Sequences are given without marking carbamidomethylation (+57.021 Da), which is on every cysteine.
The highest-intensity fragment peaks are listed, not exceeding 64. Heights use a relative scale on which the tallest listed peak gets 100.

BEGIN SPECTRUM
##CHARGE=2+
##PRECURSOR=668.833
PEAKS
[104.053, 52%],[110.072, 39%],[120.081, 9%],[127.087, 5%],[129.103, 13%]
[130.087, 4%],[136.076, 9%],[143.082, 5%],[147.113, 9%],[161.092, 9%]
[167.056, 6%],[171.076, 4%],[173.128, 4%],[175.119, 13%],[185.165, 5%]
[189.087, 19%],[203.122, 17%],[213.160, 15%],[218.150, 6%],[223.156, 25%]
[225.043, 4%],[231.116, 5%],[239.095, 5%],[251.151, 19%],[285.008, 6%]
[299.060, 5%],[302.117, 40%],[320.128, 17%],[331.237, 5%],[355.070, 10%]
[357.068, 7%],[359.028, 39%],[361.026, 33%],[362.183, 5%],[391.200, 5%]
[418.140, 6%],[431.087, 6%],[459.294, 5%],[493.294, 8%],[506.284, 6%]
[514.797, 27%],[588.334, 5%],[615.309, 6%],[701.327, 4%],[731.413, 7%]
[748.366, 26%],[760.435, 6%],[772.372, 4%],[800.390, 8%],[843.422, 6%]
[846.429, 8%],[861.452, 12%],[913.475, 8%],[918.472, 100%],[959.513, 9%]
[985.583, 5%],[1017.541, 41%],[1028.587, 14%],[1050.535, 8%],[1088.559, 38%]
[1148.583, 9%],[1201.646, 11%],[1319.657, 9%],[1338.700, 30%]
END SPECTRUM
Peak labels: 147.113 = y1, 218.150 = y2, 331.237 = y3, 459.294 = y4, 588.334 = y5, 748.366 = y6, 861.452 = y7, 918.472 = y8, 1017.541 = y9, 1148.583 = y10, 189.087 = b2, 320.128 = b3, 129.103 = y1-H2O, 130.087 = y1-NH3, 171.076 = b2-H2O, 302.117 = b3-H2O, 161.092 = a2, 203.122 = int. MV-CO, 231.116 = int. MV, 418.140 = int. CEQ, 104.053 = Imm-M
Ranked matches:
  TSMVGLCEQLAK	99%
Modifications: only the fixed ones; Matched intensity: 45%; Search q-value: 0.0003; Protein: Ribosomal protein uS12 methylthiotransferase RimO (rimO, A0AAW6NQH1); Location: 217-228; Species: Enterobacter cloacae; Measured neutral mass: 1335.651 Da; Stretches of unproven order: T1-S2

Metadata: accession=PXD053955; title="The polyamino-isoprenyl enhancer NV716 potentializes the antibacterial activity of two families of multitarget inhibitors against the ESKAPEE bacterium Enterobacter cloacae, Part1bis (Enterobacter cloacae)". Species: Enterobacter cloacae. Proteolysis: trypsin. Instrument used: Q Exactive Plus. Charge deconvolution was applied to those fragments whose charge was readable.